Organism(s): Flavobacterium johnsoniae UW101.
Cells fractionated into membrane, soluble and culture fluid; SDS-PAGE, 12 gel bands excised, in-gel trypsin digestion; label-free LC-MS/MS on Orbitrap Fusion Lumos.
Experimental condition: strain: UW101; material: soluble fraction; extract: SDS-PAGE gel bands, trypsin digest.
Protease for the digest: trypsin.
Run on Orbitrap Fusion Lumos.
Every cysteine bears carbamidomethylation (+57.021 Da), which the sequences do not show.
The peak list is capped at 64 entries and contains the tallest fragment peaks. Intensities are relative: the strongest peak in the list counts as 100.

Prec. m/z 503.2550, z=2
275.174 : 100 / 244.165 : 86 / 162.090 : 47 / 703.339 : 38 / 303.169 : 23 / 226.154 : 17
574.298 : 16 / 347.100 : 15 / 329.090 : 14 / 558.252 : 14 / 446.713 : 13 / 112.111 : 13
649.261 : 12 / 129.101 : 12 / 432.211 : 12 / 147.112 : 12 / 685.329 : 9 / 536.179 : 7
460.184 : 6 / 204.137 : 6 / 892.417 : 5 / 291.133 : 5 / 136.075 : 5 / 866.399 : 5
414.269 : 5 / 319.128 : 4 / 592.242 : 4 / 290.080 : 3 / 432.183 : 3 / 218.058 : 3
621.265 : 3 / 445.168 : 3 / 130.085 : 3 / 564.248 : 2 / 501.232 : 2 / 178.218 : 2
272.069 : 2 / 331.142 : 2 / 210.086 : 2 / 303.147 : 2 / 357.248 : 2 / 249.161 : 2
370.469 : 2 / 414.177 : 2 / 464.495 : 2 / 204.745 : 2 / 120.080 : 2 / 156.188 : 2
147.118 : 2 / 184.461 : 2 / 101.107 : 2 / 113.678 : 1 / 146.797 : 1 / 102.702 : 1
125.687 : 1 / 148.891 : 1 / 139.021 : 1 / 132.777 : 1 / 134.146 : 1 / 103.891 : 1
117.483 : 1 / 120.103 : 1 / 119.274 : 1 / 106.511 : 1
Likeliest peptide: (+26)-LYECGLPK (80%); alternatively anything else (20%)
Ion assignments: immonium K 101.107, a1 112.111, y1-H2O 129.101, y1-NH3 130.085, immonium Y 136.075, y1 147.112, internal CG 218.058, y2-H2O 226.154, y2 244.165, internal EC-H2O 272.069, a2 275.174, internal EC 290.080, b2 303.169, internal ECG-H2O 329.090, internal CGL 331.142, internal ECG 347.100, y3 357.248, y4 414.269, b3 432.211, internal ECGL 460.184, a4 564.248, y5 574.298, b4 592.242, a5 621.265, b5 649.261, y6-H2O 685.329, y6 703.339, y7 866.399